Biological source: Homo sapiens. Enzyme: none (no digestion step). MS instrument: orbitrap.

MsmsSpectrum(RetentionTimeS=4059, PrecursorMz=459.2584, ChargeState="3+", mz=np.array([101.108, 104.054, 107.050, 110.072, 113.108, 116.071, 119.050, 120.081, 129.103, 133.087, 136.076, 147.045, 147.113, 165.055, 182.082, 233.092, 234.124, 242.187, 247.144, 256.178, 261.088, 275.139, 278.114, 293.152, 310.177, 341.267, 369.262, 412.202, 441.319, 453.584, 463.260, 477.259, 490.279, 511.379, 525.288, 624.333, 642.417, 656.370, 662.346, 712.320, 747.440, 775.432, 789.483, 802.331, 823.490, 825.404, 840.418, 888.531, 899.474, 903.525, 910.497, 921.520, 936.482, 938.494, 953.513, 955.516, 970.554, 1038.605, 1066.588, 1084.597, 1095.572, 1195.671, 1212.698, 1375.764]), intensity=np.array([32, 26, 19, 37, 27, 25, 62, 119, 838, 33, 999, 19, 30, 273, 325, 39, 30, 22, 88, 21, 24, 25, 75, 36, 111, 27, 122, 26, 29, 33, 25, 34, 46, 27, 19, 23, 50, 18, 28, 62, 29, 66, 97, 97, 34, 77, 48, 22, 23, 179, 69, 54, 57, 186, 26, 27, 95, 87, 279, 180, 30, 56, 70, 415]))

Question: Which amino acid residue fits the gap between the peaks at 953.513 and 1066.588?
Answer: The two peaks differ by 113.075; this matches leucine or isoleucine (L/I), residue mass 113.084.

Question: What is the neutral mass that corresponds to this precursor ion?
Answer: 1374.753 Da [(m/z − 1.00728) × 3].

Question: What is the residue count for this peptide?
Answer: 10 amino acid residues.

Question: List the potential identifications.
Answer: KYNFMRIIKY
ID confidence: 0.99
Lower-ranked matches: nothing close

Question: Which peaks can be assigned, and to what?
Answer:
* 101.11 = a1
* 104.05 = M immonium
* 120.08 = F immonium
* 136.08 = Y immonium
* 182.08 = y1
* 242.19 = int. IK
* 275.14 = b2-NH3
* 278.11 = int. YN
* 293.15 = y2-NH3
* 310.18 = y2
* 412.20 = b6-NH3++
* 453.58 = precursor-NH3+++
* 477.26 = b7++
* 525.29 = b8-NH3++
* 624.33 = y9++
* 823.49 = y6
* 840.42 = b6
* 936.48 = b7-NH3
* 953.51 = b7
* 970.55 = y7
* 1066.59 = b8
* 1084.60 = y8
* 1375.76 = precursor

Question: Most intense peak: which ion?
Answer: That's Y immonium at m/z 136.076, in other words the immonium ion of tyrosine.

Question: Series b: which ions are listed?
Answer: b6, b7 and b8.

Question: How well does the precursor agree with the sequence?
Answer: Compared with the calculated m/z (459.2567), the error amounts to +3.7 ppm.

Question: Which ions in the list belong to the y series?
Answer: y1, y2, y6, y7, y8 and y9.